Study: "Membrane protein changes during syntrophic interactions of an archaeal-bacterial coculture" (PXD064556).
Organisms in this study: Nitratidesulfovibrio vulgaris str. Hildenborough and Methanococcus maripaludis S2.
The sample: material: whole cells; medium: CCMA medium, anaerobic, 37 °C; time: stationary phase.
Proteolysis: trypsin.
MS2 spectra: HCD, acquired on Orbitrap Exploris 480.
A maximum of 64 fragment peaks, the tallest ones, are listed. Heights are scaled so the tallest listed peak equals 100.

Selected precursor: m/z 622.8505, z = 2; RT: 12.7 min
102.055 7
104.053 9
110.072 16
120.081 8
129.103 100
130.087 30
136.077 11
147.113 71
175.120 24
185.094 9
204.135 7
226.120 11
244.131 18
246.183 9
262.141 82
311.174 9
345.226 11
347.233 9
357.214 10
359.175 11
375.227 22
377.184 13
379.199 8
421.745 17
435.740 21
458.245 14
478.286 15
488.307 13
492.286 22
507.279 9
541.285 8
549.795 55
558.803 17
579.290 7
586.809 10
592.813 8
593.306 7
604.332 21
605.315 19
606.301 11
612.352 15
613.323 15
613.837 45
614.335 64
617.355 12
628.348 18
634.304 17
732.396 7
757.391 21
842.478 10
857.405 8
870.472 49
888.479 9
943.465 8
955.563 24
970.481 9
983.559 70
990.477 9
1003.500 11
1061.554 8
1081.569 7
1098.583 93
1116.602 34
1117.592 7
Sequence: KIDRDELLDK 99%
Mods: none | Chemical formula: C53H93N15O19 | Theoretical neutral mass: 1243.6772 Da | Precursor mass error: +7.4 ppm | Explained intensity: 71% | Protein: TPR domain protein (DVU_0902, Q72DM7) | Protein positions: 73-82 | Organism: Nitratidesulfovibrio vulgaris | Measured neutral mass: 1243.686 Da
Peak identities: Imm-E (102.055); y1-H2O (129.103); y1-NH3 (130.087); y1 (147.113); y2-H2O (244.131); y2 (262.141); b3 (357.214); y3 (375.227); b6^2 (379.199); b7^2 (435.740); y4 (488.307); b8^2 (492.286); b9-NH3^2 (541.285); b9^2 (549.795); y9^2 (558.803); precursor-H2O^2 (613.837); precursor-NH3^2 (614.335); y5 (617.355); b5 (628.348); b6 (757.391); a7 (842.478); b7 (870.472); y7 (888.479); a8 (955.563); b8 (983.559); y8 (1003.500); b9-NH3 (1081.569); b9 (1098.583); y9 (1116.602)